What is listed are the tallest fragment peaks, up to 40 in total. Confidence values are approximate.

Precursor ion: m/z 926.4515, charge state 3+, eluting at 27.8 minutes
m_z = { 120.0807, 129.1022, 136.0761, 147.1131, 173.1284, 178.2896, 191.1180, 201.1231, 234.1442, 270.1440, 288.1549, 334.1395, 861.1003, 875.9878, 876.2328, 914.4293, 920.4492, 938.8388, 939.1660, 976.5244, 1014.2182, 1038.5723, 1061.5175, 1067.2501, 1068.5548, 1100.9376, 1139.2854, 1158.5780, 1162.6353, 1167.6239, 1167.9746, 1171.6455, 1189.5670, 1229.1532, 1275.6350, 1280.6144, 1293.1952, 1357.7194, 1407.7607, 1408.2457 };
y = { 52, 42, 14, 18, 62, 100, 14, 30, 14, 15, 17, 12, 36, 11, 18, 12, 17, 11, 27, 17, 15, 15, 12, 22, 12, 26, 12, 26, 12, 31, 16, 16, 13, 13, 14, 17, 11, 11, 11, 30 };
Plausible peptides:
* FADEGTVVKREDIQQFFEEFQSK	about even
Annotated peaks:
y1 +K	147.11
y2 +S	234.14
y7	914.43
y9 +QF	1189.57
b3 +FAD	334.14
y1-H2O	129.10
b18-H2O++	1061.52
a2	191.12
precursor-H2O+++	920.45
immonium F	120.08

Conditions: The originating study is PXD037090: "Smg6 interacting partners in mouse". Material from Mus musculus was analysed. The study asks how the NMD endonuclease SMG6 acts in male germ cells and whether it links to the chromatoid body and the piRNA pathway. Testis lysates from adult mice were immunoprecipitated with anti-SMG6, anti-SMG7 or rabbit IgG control, and the bound proteins were identified by mass spectrometry. Sample details: material: chromatoid body from testis; genotype: control (Smg6 floxed, Ngn3-Cre negative); extract: DDX4 immunoprecipitation (chromatoid body isolation). Enzymatic digestion was performed using trypsin. Spectra were recorded on LTQ Orbitrap Elite using HCD fragmentation.